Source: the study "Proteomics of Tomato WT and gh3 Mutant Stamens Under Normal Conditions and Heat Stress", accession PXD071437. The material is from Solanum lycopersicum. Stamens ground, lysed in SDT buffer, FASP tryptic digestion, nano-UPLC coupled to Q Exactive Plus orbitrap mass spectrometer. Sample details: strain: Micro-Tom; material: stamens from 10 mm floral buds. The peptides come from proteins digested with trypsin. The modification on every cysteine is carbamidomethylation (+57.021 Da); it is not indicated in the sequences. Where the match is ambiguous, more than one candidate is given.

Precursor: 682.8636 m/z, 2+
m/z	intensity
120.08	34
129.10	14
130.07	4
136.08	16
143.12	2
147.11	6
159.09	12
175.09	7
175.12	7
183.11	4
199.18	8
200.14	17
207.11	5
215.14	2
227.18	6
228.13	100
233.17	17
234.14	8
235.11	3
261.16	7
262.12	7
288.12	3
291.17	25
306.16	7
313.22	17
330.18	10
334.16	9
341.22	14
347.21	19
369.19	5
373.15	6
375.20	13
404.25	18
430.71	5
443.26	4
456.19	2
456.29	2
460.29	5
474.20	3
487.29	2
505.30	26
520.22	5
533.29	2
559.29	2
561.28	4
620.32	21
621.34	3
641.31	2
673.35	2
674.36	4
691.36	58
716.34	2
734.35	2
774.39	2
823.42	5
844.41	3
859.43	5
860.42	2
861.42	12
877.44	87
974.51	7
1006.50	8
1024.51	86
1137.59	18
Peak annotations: 228.13 b(3)+, 877.44 y(8)+, 1024.51 y(9)+, 691.36 y(7)+, 120.08 imm. F, 505.30 y(5)+, 291.17 y(3)+, 620.32 y(6)+, 404.25 y(4)+, 1137.59 y(10)+, 233.17 int(IF-CO), 200.14 a(3)+, 313.22 a(4)+, 129.10 y(1)-H2O+, 341.22 b(4)+, 159.09 imm. W, 334.16 int(FW), 1006.50 y(9)-H2O+, 199.18 int(II-CO), 234.14 y(2)+, 261.16 int(IF), 306.16 int(FW-CO), 227.18 int(II), 373.15 int(WAD), 147.11 y(1)+, 859.43 y(8)-H2O+, 430.71 y(8)-NH3++, 520.22 int(FWAD), 288.12 int(ADT), 474.20 int(WADT), 673.35 y(7)-H2O+, 860.42 b(8)+, 487.29 y(5)-H2O+, 215.14 int(TL)
Leading candidate: GGIIFWADTLGSK
Confidence in the match: almost certain, 99%
Mods: none
Chemical formula: C64H97N15O18
Protein's organism: Solanum lycopersicum
Measured neutral mass: 1363.713 Da
Order taken from the database: G1-I3